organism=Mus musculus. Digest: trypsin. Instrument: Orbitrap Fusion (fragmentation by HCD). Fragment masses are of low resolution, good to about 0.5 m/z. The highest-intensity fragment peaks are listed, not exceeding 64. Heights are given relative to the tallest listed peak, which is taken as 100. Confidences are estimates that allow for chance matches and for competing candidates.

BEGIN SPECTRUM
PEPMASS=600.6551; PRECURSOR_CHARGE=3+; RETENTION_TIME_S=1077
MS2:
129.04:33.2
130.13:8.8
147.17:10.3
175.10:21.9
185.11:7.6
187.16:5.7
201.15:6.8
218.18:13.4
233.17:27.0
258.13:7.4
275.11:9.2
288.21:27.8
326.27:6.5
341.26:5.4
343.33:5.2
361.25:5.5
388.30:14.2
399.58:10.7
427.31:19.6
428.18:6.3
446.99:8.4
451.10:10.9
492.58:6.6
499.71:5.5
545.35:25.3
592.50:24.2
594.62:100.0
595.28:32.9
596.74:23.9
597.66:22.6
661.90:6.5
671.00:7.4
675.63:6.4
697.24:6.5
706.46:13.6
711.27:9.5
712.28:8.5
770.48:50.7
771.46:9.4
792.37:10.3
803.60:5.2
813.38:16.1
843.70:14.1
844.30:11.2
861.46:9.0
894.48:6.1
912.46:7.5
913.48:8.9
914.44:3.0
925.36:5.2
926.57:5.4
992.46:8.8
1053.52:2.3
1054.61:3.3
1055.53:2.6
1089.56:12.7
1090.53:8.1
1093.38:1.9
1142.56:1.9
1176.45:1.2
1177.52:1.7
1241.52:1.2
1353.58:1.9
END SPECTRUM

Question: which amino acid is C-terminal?
Lysine [K].

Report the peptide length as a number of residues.
The peptide is 16 residues long.

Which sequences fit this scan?
IFKANHPMDAEVTKAK (confidence 0.99)

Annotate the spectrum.
y1-H2O (129.04), y1 (147.17), y2-NH3 (201.15), y2 (218.18), a2 (233.17), a3 (361.25), y10(2+) (545.35), parent-H2O(3+) (594.62), y12-H2O(2+) (661.90), y12(2+) (671.00), y6 (675.63), y13(2+) (706.46), b6 (711.27), y14(2+) (770.48), b14(2+) (792.37), y15(2+) (844.30), y8 (861.46), y9 (992.46), b9 (1054.61), b9+i (1055.53), y10 (1089.56), y10+i (1090.53), b12 (1353.58)

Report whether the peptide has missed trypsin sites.
After K3 and K14; 2 in total.

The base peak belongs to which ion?
That's parent-H2O(3+) at m/z 594.62, in other words the whole peptide after loss of water.

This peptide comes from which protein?
AP-2 complex subunit alpha-1 (Ap2a1, P17426), residues 892 to 907.

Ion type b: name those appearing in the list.
b6, b9, b12 and b14.